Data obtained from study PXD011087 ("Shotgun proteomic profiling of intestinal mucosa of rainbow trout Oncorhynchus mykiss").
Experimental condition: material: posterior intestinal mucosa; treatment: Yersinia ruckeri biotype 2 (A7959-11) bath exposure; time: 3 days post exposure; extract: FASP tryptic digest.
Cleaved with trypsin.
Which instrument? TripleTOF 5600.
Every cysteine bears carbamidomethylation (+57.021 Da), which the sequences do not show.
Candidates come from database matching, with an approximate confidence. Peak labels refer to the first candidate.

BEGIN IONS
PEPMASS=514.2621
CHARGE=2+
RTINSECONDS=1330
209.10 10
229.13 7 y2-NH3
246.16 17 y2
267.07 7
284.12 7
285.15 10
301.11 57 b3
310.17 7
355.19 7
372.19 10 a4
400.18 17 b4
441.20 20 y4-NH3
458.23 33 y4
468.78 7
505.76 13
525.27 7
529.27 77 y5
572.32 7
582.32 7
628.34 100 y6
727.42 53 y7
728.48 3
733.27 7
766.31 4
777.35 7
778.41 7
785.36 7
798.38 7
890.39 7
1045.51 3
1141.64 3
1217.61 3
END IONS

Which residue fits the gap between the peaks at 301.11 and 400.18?
The spacing comes out at 99.07. That corresponds to valine (V), residue mass 99.07.

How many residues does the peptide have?
A total of 10 residues.

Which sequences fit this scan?
DGQVVAPDAR
Estimated confidence: near certain
Alternatives: none close

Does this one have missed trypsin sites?
No site was missed.

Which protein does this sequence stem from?
Ig-like domain-containing protein (GSONMT00047265001, A0A060XP00), residues 114 to 123.

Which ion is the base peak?
The peak at m/z 628.34 belongs to y6, i.e. the last 6 residues (VAPDAR), charge 1+.